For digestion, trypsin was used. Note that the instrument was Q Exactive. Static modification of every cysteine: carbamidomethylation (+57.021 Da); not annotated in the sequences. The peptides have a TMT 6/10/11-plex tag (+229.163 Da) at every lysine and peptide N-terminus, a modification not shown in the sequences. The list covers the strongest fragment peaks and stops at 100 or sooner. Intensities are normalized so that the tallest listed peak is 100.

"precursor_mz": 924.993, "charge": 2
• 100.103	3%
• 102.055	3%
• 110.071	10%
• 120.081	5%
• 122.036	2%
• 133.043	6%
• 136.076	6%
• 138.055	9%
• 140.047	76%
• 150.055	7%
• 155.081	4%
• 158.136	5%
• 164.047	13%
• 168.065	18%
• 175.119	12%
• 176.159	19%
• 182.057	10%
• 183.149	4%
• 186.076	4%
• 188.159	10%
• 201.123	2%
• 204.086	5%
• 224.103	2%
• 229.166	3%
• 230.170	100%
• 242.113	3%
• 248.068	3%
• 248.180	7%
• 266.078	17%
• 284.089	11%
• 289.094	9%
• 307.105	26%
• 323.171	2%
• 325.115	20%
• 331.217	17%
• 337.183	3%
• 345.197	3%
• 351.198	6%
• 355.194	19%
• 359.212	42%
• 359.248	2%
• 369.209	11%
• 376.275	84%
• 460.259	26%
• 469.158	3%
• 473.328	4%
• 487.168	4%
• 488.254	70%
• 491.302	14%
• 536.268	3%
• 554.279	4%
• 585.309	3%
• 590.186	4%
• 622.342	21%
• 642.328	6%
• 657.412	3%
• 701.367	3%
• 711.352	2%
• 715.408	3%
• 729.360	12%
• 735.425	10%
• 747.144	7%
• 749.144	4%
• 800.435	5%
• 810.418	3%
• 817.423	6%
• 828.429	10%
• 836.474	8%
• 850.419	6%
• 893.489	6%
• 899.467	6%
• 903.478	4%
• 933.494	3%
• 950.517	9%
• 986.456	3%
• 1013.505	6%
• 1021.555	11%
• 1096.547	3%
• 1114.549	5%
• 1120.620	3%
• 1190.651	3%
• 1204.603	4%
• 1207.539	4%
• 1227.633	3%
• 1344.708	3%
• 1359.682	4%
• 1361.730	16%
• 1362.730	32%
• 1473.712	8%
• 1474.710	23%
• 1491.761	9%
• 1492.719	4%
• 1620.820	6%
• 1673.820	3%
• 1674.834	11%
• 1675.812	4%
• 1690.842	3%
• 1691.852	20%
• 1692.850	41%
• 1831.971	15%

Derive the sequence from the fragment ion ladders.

Precursor (2+) at m/z 924.993: neutral mass 1847.971 Da.

y ladder, read from the C-terminal end, beginning with water plus a proton (19.018):
y1 376.275: +357.257 = K(+229.16)
y2 491.302: +115.027 = D
y3 622.342: +131.040 = M
y4 735.425: +113.083 = L/I
y5 836.474: +101.049 = T
y6 950.517: +114.043 = N
y7 1021.555: +71.038 = A
y8 1120.620: +99.065 = V
y 1361.730: +241.110 = an unread stretch
Between the last y ion and the whole peptide (MH+): 487.25 = a gap consistent with E + E, after taking off the terminal +229.16

b ladder from the N-terminus, baseline proton = 1.007:
b1 359.212: +358.205 = E with the terminal +229.16
b2 488.254: +129.042 = E
b3 585.309: +97.055 = P
b4 642.328: +57.019 = G
b5 729.360: +87.032 = S
b6 828.429: +99.069 = V
b7 899.467: +71.038 = A
b8 1013.505: +114.038 = N
b9 1114.549: +101.044 = T
b10 1227.633: +113.084 = L/I
b12 1473.712: +246.079 = tentatively D + M, order unknown
End of the b ladder to MH+ - H2O: 357.26 = K(+229.16)

Assigned peptide EEPGSVANTIMDK, theoretical mass 1847.970 Da. These steps cannot tell L from I.

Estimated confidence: 0.99
Peak annotations: 102.055 is imm(E); 224.103 is internal PGS-H2O; 230.170 is cleaved tag; 242.113 is internal PGS; 331.217 is a(1); 359.212 is b(1); 359.248 is y(1)-NH3; 376.275 is y(1); 460.259 is a(2); 488.254 is b(2); 491.302 is y(2); 585.309 is b(3); 622.342 is y(3); 642.328 is b(4); 701.367 is a(5); 711.352 is b(5)-H2O; 729.360 is b(5); 735.425 is y(4); 800.435 is a(6); 810.418 is b(6)-H2O; 828.429 is b(6); 836.474 is y(5); 899.467 is b(7); 933.494 is y(6)-NH3; 950.517 is y(6); 1013.505 is b(8); 1021.555 is y(7); 1096.547 is b(9)-H2O; 1114.549 is b(9); 1120.620 is y(8); 1227.633 is b(10); 1344.708 is y(11)-NH3; 1361.730 is y(11); 1473.712 is b(12)